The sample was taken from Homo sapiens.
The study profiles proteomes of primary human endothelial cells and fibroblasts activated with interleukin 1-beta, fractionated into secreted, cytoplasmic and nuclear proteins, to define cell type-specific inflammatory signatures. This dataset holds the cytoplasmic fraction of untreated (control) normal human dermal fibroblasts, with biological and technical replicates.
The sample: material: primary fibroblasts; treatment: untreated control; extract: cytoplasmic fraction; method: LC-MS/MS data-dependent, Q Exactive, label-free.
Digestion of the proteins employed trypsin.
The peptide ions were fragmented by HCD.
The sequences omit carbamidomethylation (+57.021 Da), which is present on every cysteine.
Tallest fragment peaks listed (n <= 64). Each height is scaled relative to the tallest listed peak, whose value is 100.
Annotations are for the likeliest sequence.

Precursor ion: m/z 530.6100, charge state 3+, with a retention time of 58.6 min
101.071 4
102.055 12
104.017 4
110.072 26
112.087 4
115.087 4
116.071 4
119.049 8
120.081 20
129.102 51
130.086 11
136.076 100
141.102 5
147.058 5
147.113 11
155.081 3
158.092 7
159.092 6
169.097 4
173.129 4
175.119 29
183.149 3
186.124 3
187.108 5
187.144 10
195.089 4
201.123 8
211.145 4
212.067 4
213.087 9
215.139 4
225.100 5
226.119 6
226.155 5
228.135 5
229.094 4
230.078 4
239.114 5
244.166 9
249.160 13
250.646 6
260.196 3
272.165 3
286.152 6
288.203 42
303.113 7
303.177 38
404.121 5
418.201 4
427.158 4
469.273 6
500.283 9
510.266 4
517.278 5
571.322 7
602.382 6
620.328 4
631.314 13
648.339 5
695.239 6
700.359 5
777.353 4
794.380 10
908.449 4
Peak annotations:
immonium E	102.055
immonium R-NH3	112.087
immonium Y	136.076
y1-NH3+	158.092
y1+	175.119
a2+	249.160
y4++	250.646
y2+	288.203
y4+	500.283
y5+	571.322
b5-NH3+	631.314
b5+	648.339
y6+	700.359
Best hit: YLNKEIEEAPDIR
Posterior probability: 99%
Molecular formula: C70H112N18O24 | Monoisotopic mass: 1588.8097 Da | From protein: RNA polymerase II subunit A C-terminal domain phosphatase (CTDP1, Q9Y5B0) | Protein positions: 611-623 | Organism: Homo sapiens | Neutral mass: 1588.808 Da